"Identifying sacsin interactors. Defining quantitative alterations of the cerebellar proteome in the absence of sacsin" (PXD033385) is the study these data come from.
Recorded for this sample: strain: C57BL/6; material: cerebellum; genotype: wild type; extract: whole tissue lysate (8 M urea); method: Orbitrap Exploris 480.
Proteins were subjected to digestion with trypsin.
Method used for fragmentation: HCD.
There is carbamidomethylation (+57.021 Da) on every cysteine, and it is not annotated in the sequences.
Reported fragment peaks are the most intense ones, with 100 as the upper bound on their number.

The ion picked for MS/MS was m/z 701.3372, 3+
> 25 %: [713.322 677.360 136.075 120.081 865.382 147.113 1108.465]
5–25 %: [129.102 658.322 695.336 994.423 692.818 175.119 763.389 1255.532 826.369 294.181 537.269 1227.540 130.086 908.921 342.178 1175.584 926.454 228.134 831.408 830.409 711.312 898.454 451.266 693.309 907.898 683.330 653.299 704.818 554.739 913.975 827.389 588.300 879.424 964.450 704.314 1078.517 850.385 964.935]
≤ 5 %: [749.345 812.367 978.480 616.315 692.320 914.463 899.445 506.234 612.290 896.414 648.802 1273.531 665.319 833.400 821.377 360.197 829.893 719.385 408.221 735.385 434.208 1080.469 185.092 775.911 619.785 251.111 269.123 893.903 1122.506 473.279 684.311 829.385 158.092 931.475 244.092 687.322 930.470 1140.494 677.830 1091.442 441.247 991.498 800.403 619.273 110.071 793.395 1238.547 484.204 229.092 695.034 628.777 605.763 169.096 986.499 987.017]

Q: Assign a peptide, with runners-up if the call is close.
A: ERYFDRINESDPEYLR (confidence 0.99)

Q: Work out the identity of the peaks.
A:
* 713.322 = b11++
* 677.360 = y5+
* 136.075 = imm Y
* 120.081 = imm F
* 658.322 = y15+++
* 695.336 = parent-H2O+++
* 175.119 = y1+
* 826.369 = b13++
* 908.921 = y14++
* 228.134 = int. IN
* 711.312 = b5+
* 451.266 = y3+
* 907.898 = b14++
* 704.818 = b11-NH3++
* 827.389 = y13++
* 879.424 = y7+
* 964.450 = b15++
* 704.314 = b11-H2O++
* 850.385 = b6-NH3+
* 612.290 = b9++
* 434.208 = b6++
* 269.123 = b2-NH3+
* 1122.506 = y9+
* 158.092 = y1-NH3+
* 244.092 = int. NE